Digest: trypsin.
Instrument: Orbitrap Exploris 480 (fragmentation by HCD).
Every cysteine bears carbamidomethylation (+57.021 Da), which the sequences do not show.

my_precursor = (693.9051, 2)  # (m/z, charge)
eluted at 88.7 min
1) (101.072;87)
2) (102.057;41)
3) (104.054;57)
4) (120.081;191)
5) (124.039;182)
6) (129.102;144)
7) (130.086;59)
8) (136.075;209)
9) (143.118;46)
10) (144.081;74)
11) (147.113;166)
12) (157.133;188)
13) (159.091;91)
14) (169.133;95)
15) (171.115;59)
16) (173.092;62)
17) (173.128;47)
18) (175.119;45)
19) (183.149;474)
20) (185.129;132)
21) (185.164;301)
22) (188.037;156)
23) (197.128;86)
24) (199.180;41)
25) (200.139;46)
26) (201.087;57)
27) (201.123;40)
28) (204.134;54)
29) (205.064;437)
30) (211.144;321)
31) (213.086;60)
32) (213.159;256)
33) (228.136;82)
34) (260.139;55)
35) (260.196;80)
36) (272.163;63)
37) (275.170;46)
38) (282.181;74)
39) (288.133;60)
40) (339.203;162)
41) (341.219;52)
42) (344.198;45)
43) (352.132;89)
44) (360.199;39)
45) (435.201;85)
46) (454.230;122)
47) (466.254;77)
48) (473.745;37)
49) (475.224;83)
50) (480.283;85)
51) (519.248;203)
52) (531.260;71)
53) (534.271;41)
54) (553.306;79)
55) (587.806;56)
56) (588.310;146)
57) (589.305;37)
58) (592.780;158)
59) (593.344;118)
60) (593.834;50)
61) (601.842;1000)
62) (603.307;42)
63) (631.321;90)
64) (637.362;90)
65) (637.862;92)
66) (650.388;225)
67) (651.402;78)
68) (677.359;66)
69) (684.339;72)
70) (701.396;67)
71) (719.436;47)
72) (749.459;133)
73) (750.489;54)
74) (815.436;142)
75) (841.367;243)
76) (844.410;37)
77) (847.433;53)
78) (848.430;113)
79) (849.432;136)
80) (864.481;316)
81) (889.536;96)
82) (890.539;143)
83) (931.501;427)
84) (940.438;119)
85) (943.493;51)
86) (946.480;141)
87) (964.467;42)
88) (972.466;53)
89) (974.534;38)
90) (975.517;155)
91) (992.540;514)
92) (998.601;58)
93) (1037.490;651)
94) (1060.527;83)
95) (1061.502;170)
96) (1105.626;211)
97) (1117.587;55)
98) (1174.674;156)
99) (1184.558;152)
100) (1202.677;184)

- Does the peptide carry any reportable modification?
  No, none.

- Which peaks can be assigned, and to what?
  * 147.11 = y1
* 260.20 = y2
* 480.28 = y4
* 650.39 = y6
* 749.46 = y7
* 864.48 = y8
* 992.54 = y9
* 1105.63 = y10
* 1202.68 = y11
* 601.84 = y11(2+)
* 637.36 = y12(2+)
* 185.13 = b2
* 282.18 = b3
* 129.10 = y1-H2O
* 130.09 = y1-NH3
* 974.53 = y9-H2O
* 975.52 = y9-NH3
* 157.13 = a2
* 228.14 = GLG internal
* 339.20 = PLQ internal
* 454.23 = PLQD internal
* 101.07 = immonium Q
* 136.08 = immonium Y
* 637.86 = y12(2+) isotope

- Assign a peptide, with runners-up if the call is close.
  LAPLQDVGLGYIK
Match confidence: near certain, 99%
Alternatives: n/a
Likely interfering peptide: AEADKTVEQYMNLIDNAR [z=3] - y1 175.12, b2 201.09, y3 360.20, y4 475.22, y5 588.31, y6 701.40, y7 815.44, b8 844.41, y8 946.48, b9 972.47